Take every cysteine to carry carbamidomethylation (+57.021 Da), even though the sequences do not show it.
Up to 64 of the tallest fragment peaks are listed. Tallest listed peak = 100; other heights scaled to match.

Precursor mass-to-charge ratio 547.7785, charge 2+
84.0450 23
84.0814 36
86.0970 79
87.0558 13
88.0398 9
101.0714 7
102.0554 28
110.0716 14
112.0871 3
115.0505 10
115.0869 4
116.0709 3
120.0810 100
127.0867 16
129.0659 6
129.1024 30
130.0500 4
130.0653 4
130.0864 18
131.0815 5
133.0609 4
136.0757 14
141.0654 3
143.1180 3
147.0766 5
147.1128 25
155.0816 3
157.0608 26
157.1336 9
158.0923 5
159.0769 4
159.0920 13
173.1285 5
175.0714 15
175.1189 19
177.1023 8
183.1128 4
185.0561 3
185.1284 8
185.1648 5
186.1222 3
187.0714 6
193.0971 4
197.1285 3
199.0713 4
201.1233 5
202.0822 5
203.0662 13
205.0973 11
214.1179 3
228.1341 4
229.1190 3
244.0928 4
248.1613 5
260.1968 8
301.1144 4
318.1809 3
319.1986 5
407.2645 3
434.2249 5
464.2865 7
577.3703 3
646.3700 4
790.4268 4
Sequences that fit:
#1 SDSNNLGFLK, probability 90%
Modifications: none
Bond coverage: 6 of 9
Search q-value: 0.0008
Cleavage: one end was not made by the enzyme
Order not fixed by the main ion series: S1-D2, S3-N5
Matched peaks: 84.0814 K-NH3 immonium, 86.0970 L/I immonium, 87.0558 N immonium, 88.0398 D immonium, 120.0810 F immonium, 129.1024 y1-H2O, 130.0864 y1-NH3, 147.1128 y1, 175.0714 a2, 185.0561 b2-H2O, 203.0662 b2, 260.1968 y2, 318.1809 internal LGF, 407.2645 y3, 464.2865 y4, 577.3703 y5

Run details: Protease used: trypsin. Fragmentation by HCD.